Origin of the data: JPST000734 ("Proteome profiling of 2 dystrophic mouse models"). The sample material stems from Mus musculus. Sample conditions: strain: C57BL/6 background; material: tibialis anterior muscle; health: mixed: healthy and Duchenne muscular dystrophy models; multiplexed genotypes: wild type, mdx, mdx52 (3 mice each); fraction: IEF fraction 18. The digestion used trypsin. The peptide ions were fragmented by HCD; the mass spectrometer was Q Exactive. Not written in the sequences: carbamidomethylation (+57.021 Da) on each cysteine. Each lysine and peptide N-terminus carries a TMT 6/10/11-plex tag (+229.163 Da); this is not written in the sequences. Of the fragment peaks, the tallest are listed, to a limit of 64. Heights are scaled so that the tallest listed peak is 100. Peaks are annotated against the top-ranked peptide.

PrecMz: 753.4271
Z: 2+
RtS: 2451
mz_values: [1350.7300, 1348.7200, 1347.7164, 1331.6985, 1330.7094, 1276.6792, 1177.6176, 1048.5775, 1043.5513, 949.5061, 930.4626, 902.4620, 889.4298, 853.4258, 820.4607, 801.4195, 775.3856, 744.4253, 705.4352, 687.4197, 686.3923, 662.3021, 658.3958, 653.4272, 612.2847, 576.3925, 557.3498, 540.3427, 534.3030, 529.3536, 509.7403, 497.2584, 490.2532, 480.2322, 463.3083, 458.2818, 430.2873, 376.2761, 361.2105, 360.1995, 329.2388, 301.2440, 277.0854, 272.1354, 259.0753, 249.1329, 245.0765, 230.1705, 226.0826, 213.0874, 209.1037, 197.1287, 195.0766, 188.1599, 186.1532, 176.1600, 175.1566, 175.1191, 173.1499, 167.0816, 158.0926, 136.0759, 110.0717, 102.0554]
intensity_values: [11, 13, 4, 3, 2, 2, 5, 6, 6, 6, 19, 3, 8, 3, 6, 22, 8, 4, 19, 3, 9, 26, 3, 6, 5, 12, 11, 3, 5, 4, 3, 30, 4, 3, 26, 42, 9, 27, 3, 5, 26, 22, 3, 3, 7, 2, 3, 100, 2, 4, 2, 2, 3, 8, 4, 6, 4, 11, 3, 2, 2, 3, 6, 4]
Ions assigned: y1 +K (376.2761); y2 +S (463.3083); y3 +I (576.3925); y4 +E (705.4352); y5 +D (820.4607); y6 +E (949.5061); y7 +V (1048.5775); y8 +E (1177.6176); b1 +V (329.2388); b2 +E (458.2818); b3 +V (557.3498); b4 +E (686.3923); b5 +D (801.4195); b6 +E (930.4626); b7 +I (1043.5513); y4-H2O (687.4197); a1 (301.2440); a2 (430.2873); a3 (529.3536); a4 (658.3958); a6 (902.4620); precursor-H2O^2+ (744.4253); internal ED (245.0765); imm E (102.0554); cleaved tag (230.1705)
ID: VEVEDEISK
P(correct): 0.99
Theoretical neutral mass: 1504.8390 Da
Precursor error: +0.4 ppm
Intensity explained: 64%
Order not fixed by the main ion series: none